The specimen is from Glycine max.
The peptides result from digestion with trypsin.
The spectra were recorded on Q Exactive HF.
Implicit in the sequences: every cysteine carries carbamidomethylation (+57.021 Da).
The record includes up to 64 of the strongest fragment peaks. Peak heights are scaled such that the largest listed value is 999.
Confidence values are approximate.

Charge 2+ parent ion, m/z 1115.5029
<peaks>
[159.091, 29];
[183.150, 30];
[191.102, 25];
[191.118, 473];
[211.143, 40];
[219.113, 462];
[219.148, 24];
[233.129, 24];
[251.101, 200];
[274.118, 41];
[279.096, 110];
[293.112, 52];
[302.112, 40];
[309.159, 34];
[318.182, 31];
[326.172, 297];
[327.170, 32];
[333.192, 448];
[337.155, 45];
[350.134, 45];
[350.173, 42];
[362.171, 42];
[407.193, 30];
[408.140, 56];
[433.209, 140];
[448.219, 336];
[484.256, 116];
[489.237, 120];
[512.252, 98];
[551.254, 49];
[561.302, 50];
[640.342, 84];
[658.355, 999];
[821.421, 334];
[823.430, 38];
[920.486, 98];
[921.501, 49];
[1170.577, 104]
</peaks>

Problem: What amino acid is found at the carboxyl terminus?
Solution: K, that is, lysine.

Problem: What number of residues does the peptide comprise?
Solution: Residues: 18.

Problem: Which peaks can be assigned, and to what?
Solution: {"imm. W": 159.09, "int(PI-CO)": 183.15, "a2": 191.12, "int(PI)": 211.14, "b2": 219.11, "int(YS)": 251.10, "int(DW-CO)": 274.12, "int(DY)": 279.10, "int(YE)": 293.11, "int(DW)": 302.11, "b3": 318.18, "int(PID)": 326.17, "y2": 333.19, "int(SYV)": 350.17, "int(FVD)": 362.17, "int(DYE)": 408.14, "b4": 433.21, "y3": 448.22, "int(YPID)": 489.24, "int(PIDW)": 512.25, "y4": 561.30, "y5-H2O": 640.34, "y5": 658.36, "y6": 821.42, "y7": 920.49, "y9": 1170.58}

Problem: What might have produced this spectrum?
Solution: AFVDYEDGYSYVYPIDWK
Estimated confidence: near certain, 99%